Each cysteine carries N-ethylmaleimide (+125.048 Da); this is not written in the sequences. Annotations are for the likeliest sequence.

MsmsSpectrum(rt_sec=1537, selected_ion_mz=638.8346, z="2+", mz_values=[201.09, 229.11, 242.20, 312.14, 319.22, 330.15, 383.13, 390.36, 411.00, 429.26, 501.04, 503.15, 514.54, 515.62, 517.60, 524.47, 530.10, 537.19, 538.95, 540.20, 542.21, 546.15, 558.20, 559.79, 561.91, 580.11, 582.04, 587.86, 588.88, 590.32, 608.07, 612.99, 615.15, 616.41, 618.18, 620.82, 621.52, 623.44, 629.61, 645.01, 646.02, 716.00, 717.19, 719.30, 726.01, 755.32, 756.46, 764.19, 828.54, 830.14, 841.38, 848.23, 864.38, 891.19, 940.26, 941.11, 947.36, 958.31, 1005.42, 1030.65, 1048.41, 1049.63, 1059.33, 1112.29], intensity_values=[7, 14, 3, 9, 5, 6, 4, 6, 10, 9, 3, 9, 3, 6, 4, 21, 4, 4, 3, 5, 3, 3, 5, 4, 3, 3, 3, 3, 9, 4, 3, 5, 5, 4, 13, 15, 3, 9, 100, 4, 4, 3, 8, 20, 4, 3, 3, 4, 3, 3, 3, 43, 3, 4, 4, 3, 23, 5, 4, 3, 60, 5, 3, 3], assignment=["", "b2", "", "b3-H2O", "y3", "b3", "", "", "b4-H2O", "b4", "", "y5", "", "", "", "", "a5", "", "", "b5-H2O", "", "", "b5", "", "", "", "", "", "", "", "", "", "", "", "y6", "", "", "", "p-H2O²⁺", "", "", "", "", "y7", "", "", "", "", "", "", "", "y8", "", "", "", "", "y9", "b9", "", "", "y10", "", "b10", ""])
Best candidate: VETVETDIATAK
Conf.: 99%
Could also be: none in contention
Mods: none | Calculated monoisotopic mass: 1275.6558 Da | Explained intensity: 62% | Bonds covered: 8 of 11 | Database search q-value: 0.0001 | Measured neutral mass: 1275.655 Da | Residues whose order the peaks leave open: V1-E2, I8-A9, A11-K12

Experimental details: Digestion enzyme: trypsin. Instrument: Orbitrap Fusion Lumos, CID. Fragment tolerance: 0.5 m/z.